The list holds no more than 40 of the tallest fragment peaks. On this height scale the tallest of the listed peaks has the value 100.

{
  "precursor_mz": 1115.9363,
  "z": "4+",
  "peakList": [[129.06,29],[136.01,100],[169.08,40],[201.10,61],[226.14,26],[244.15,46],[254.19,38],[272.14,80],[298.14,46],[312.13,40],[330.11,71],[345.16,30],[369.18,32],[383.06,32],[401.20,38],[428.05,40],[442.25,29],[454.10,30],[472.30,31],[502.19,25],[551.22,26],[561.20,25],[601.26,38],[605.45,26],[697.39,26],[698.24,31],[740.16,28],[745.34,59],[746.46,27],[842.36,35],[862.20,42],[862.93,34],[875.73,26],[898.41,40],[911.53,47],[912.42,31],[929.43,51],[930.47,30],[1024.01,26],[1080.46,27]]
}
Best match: unassigned
Precursor neutral mass: 4459.716 Da

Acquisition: Taxon: Mus musculus. Analysis was carried out on Orbitrap Fusion Lumos. The fragment scans are low resolution (about ±0.5 m/z).